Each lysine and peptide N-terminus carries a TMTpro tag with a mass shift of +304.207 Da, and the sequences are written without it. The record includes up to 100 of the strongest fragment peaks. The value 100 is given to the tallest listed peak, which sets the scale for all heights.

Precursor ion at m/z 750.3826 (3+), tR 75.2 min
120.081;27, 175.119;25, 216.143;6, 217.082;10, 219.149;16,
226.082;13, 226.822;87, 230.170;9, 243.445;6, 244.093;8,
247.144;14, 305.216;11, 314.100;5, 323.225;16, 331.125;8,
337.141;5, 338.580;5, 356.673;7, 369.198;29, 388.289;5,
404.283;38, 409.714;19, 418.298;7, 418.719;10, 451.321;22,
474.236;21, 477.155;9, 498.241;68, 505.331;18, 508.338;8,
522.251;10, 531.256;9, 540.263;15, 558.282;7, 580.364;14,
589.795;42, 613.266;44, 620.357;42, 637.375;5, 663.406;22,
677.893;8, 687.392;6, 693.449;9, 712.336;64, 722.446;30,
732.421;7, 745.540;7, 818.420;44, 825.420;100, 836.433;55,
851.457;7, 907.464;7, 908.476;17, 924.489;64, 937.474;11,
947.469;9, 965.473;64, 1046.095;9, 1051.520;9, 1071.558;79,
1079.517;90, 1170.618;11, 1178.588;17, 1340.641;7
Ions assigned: 175.12 = y(1) +R | 369.20 = y(3) +GH | 498.24 = y(4) +E | 613.27 = y(5) +D | 712.34 = y(6) +V | 356.67 = y(6) 2+ | 825.42 = y(7) +L | 924.49 = y(8) +V | 1071.56 = y(9) +F | 1170.62 = y(10) +V | 404.28 = b(1) +V | 505.33 = b(2) +T | 620.36 = b(3) +D | 836.43 = b(5) +ES | 965.47 = b(6) +E | 1079.52 = b(7) +N | 1178.59 = b(8) +V | 907.46 = y(8)-NH3 | 818.42 = b(5)-H2O | 947.47 = b(6)-H2O | 937.47 = a(6) | 1051.52 = a(7) | 217.08 = TD internal | 219.15 = VF-CO internal | 226.08 = EN-H2O internal | 244.09 = EN internal | 247.14 = VF internal | 331.13 = SEN internal | 120.08 = immonium F | 305.22 = whole tag
What it could be:
* VTDESENVFVLVDEGHR (confidence 0.99)
Mods: only the fixed ones; Precursor mass error: -1.6 ppm; Explained intensity: 68%; Bonds covered: 14 of 16; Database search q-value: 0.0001; From protein: Type I restriction enzyme endonuclease subunit (hsdR, Q6MH63); Residues: 432-448; Protein's organism: Bdellovibrio bacteriovorus; Neutral mass: 2248.126 Da

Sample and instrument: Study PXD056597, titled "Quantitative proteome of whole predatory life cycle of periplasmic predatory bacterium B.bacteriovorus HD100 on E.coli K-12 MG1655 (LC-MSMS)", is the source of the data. The sample was sourced from Bdellovibrio bacteriovorus HD100. Recorded for this sample: strain: HD100 and K-12 MG1655; material: cell pellet; genotype: wild type; medium: Ca/HEPES buffer. For digestion, trypsin was used. The instrument used was Orbitrap Fusion Lumos.